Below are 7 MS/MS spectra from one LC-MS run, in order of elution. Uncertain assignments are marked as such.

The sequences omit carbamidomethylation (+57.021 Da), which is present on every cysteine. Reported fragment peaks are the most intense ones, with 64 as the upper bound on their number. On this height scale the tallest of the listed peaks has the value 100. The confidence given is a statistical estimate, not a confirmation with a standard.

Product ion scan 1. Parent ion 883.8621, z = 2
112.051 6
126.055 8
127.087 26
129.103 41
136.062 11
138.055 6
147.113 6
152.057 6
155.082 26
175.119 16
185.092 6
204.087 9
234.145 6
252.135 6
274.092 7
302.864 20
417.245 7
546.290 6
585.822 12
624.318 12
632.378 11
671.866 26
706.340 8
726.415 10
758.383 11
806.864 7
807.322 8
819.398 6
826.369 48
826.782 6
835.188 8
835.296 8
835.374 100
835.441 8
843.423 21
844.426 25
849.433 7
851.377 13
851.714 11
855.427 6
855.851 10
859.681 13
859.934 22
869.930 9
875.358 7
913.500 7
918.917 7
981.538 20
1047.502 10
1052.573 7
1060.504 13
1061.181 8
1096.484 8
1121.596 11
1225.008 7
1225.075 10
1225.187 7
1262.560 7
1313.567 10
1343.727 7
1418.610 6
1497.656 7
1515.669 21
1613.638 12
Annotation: 175.119 [y1+], 417.245 [y3+], 546.290 [y4+], 843.423 [y7+], 155.082 [b2+], 252.135 [b3+], 127.087 [a2+]
Candidate: GPPSSSDS(+79.97)EPEAELER
Confidence: 35%
Not ruled out: GPPSSS(+79.97)DSEPEAELER 25%; GPPSS(+79.97)SDSEPEAELER 15%; GPPS(+79.97)SSDSEPEAELER 10%
Taxon: Homo sapiens
Neutral mass: 1765.710 Da

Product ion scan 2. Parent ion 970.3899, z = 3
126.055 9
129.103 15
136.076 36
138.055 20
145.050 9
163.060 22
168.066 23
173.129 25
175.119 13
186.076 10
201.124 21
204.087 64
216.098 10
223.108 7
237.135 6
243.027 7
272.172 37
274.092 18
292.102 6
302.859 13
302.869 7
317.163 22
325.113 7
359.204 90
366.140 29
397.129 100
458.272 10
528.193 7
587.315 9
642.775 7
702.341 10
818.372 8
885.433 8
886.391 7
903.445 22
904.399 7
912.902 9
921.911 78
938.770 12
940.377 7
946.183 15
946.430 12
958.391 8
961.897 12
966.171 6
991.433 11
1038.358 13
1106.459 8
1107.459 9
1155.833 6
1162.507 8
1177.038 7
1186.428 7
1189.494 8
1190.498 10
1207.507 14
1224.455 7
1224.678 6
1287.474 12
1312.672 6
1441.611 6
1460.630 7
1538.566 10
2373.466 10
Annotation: 175.119 [y1+], 272.172 [y2+], 359.204 [y3+], 458.272 [y4+], 587.315 [y5+], 702.341 [y6+], 904.399 [y8+], 991.433 [y9+], 1106.459 [y10+], 1207.507 [y11+], 201.124 [b2+], 886.391 [y8-H2O+], 1189.494 [y11-H2O+], 1441.611 [b15-H3PO4+], 173.129 [a2+], 136.076 [imm. Y], 1107.459 [y10+ isotope], 1190.498 [y11-H2O+ isotope]
Candidate: SIS(+79.97)QSSTDSYSSAASYTDSSDDEVSPR
Confidence: 20%
Not ruled out: SISQS(+79.97)STDSYSSAASYTDSSDDEVSPR 20%; SISQSS(+79.97)TDSYSSAASYTDSSDDEVSPR 10%; SISQSSTDS(+79.97)YSSAASYTDSSDDEVSPR 5%; none of these 45%
Neutral mass: 2908.148 Da

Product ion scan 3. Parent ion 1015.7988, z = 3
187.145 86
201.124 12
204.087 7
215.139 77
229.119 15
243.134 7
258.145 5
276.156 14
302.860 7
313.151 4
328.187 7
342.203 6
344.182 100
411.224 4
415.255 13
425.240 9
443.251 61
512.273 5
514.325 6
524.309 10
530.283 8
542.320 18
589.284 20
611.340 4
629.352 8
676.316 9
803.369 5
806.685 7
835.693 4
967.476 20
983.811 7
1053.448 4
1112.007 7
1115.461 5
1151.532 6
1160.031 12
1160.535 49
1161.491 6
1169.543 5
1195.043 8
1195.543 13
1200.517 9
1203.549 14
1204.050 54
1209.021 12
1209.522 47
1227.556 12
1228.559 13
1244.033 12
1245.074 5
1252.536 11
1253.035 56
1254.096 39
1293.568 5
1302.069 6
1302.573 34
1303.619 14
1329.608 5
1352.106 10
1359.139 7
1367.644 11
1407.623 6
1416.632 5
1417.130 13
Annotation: 276.156 [y2+], 589.284 [y5+], 676.316 [y6+], 1227.556 [y10+], 1209.021 [y22++], 1252.536 [y23++], 1302.069 [y24++], 215.139 [b2+], 344.182 [b3+], 443.251 [b4+], 542.320 [b5+], 629.352 [b6+], 258.145 [y2-H2O+], 1160.031 [y22-H3PO4++], 1200.517 [y22-NH3++], 1203.549 [y23-H3PO4++], 1244.033 [y23-NH3++], 1293.568 [y24-NH3++], 1407.623 [y26-NH3++], 425.240 [b4-H2O+], 524.309 [b5-H2O+], 611.340 [b6-H2O+], 187.145 [a2+], 415.255 [a4+], 514.325 [a5+], 201.124 [VT internal], 229.119 [EV internal], 243.134 [LE internal], 313.151 [PSQ internal], 328.187 [EVV internal], 342.203 [LEV internal], 1228.559 [y10+ isotope]
Candidate: TLEVVSPSQSVTGSAGHT(+79.97)PYYQSPTDEK
Confidence: 55%
Not ruled out: TLEVVSPSQSVTGS(+79.97)AGHTPYYQSPTDEK 15%; TLEVVSPSQS(+79.97)VTGSAGHTPYYQSPTDEK 5%; TLEVVSPSQSVT(+79.97)GSAGHTPYYQSPTDEK 5%; none of these 20%
Taxon: Homo sapiens
Neutral mass: 3044.375 Da

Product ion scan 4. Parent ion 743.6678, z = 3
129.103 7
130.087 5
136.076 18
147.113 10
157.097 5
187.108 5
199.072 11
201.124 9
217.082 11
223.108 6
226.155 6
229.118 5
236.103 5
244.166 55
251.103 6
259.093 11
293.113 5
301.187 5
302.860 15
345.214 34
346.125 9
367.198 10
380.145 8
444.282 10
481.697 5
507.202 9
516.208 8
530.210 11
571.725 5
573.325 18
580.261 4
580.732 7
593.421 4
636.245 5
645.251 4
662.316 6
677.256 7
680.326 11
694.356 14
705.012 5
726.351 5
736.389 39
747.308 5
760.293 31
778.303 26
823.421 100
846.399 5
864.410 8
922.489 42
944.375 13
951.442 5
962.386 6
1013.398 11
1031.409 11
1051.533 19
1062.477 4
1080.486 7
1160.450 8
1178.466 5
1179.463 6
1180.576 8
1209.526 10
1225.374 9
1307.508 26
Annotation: 147.113 [y1+], 244.166 [y2+], 345.214 [y3+], 444.282 [y4+], 573.325 [y5+], 736.389 [y6+], 823.421 [y7+], 922.489 [y8+], 1051.533 [y9+], 1180.576 [y10+], 726.351 [y13++], 677.256 [b6+], 778.303 [b7+], 962.386 [b9+], 1178.466 [b11+], 1307.508 [b12+], 129.103 [y1-H2O+], 130.087 [y1-NH3+], 226.155 [y2-H2O+], 1062.477 [y19-H2O++], 367.198 [b4-H3PO4+], 680.326 [b7-H3PO4+], 760.293 [b7-H2O+], 864.410 [b9-H3PO4+], 944.375 [b9-H2O+], 951.442 [b10-H3PO4+], 1031.409 [b10-H2O+], 1080.486 [b11-H3PO4+], 1160.450 [b11-H2O+], 1209.526 [b12-H3PO4+], 157.097 [a2+], 187.108 [VS internal], 199.072 [DT-H2O internal], 201.124 [VT internal], 217.082 [DT internal], 223.108 [SY-CO internal], 229.118 [EV internal], 251.103 [SY internal], 259.093 [EE internal], 293.113 [YE internal], 346.125 [SEE internal], 380.145 [SYE internal], 530.210 [PSSEE internal], 136.076 [imm. Y], 1179.463 [b11+ isotope]
Candidate: SPLS(+79.97)PDTPSSEEVSYEVTPK
Confidence: 50%
Not ruled out: S(+79.97)PLSPDTPSSEEVSYEVTPK 45%
Taxon: Homo sapiens
Neutral mass: 2227.982 Da

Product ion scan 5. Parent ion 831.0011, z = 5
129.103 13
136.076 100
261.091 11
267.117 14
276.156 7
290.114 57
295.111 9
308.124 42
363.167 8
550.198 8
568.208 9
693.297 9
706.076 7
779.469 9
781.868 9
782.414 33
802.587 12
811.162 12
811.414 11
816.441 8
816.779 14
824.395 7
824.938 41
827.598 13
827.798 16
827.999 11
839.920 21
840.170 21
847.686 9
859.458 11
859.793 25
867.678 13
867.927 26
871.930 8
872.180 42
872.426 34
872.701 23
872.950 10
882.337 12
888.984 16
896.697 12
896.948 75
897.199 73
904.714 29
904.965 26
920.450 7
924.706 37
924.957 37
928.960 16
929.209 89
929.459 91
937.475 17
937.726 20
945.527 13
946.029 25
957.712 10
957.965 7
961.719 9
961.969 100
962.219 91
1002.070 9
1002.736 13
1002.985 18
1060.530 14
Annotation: 276.156 [y2+], 1060.530 [y9+], 824.938 [y15++], 888.984 [y16++], 945.527 [y17++], 1002.070 [y18++], 706.076 [y19+++], 816.441 [y22+++], 859.458 [y23+++], 308.124 [b3+], 568.208 [b5+], 129.103 [y1-H2O+], 290.114 [b3-H2O+], 550.198 [b5-H2O+], 827.598 [prec-NH3^5], 136.076 [imm. Y], 816.779 [y22+++ isotope], 827.798 [prec-NH3^5 isotope], 827.999 [prec-NH3^5 2nd isotope], 859.793 [y23+++ isotope], 946.029 [y17++ isotope]
Candidate: GSYMEVEDNRS(+79.97)QVETDDLILKPGVVHVIDVDRGEEK
Confidence: 60%
Not ruled out: GSYMEVEDNRSQVET(+79.97)DDLILKPGVVHVIDVDRGEEK 25%; none of these 15%
Taxon: Homo sapiens
Neutral mass: 4149.969 Da

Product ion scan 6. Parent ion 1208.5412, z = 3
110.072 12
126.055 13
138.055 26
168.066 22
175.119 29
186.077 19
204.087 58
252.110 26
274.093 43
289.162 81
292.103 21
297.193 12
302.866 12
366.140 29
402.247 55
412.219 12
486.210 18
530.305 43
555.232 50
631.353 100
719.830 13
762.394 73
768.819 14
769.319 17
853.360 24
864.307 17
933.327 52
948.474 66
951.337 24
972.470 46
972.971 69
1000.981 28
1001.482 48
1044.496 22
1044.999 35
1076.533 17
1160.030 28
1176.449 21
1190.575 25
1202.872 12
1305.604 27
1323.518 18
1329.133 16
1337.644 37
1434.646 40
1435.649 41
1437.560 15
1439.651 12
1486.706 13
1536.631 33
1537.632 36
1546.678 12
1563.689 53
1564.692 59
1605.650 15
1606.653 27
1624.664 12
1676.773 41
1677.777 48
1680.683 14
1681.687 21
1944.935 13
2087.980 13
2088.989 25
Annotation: 175.119 [y1+], 289.162 [y2+], 402.247 [y3+], 530.305 [y4+], 631.353 [y5+], 762.394 [y6+], 948.474 [y7+], 1076.533 [y8+], 1190.575 [y9+], 1305.604 [y10+], 1434.646 [y11+], 1563.689 [y12+], 1676.773 [y13+], 972.470 [y16++], 1000.981 [y17++], 2087.980 [y18+], 1044.496 [y18++], 252.110 [b2+], 486.210 [b4+], 864.307 [b7+], 951.337 [b8+], 1176.449 [b10+], 1323.518 [b11+], 1437.560 [b12+], 1536.631 [b13+], 768.819 [b13++], 1680.683 [b15+], 555.232 [b5-H3PO4+], 853.360 [b8-H3PO4+], 933.327 [b8-H2O+], 719.830 [b13-H3PO4++], 1605.650 [b14-H2O+], 1202.872 [prec-NH3+++], 110.072 [imm. H], 769.319 [b13++ isotope], 972.971 [y16++ isotope], 1001.482 [y17++ isotope], 1044.999 [y18++ isotope], 1435.649 [y11+ isotope], 1537.632 [b13+ isotope], 1564.692 [y12+ isotope], 1606.653 [b14-H2O+ isotope], 1677.777 [y13+ isotope], 1681.687 [b15+ isotope], 2088.989 [y18+ isotope]
Candidate: HNSFS(+79.97)PNSPQFNVSGPGLLEEDNQWMTQINR
Confidence: 95%
Not ruled out: none close
Chemical formula: C153H228N45O54PS
Explained intensity: 79%
Taxon: Homo sapiens
Neutral mass: 3622.602 Da

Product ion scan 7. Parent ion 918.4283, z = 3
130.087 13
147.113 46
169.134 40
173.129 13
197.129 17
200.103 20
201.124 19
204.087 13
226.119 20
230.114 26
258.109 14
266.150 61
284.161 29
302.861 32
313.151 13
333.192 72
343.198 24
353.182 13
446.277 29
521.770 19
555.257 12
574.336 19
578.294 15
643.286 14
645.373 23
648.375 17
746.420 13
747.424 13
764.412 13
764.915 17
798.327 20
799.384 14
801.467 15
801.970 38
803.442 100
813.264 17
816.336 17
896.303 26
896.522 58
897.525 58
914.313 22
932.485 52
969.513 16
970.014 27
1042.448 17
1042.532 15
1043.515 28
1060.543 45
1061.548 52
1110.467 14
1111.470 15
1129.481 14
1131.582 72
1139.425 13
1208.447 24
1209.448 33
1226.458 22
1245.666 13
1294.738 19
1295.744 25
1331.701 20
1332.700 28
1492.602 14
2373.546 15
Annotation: 147.113 [y1+], 333.192 [y2+], 446.277 [y3+], 574.336 [y4+], 645.373 [y5+], 746.420 [y6+], 803.442 [y7+], 932.485 [y8+], 1060.543 [y9+], 1131.582 [y10+], 1331.701 [y12+], 764.412 [y14++], 813.264 [b7+], 914.313 [b8+], 1139.425 [b10+], 1226.458 [b11+], 130.087 [y1-NH3+], 1042.532 [y9-H2O+], 1043.515 [y9-NH3+], 521.770 [y9-H2O++], 555.257 [b6-H3PO4+], 816.336 [b8-H3PO4+], 896.303 [b8-H2O+], 1208.447 [b11-H2O+], 169.134 [PV-CO internal], 173.129 [SL-CO internal], 197.129 [PV internal], 200.103 [AQ internal], 201.124 [SL internal], 226.119 [PQ internal], 230.114 [GTA internal], 258.109 [QE internal], 266.150 [SPV-H2O internal], 284.161 [SPV internal], 313.151 [PQS internal], 764.915 [y14++ isotope], 1061.548 [y9+ isotope], 1209.448 [b11-H2O+ isotope], 1332.700 [y12+ isotope]
Candidate: S(+79.97)PSGPFCTPQSPVSLAQEGTAQIWK
Confidence: 85%
Not ruled out: SPS(+79.97)GPFCTPQSPVSLAQEGTAQIWK 15%
Chemical formula: C118H182N31O41PS
Explained intensity: 68%
Taxon: Homo sapiens
Neutral mass: 2752.263 Da

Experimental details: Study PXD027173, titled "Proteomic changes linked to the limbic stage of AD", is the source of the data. Sample species: Homo sapiens. Conditions of this sample: material: brain tissue, entorhinal cortex; clinical group: Alzheimer's disease (Braak stage III-IV); extract: Fe(III)-IMAC phosphopeptide enrichment. The proteins were cleaved with trypsin. MS/MS on Q Exactive HF, fragmentation by HCD.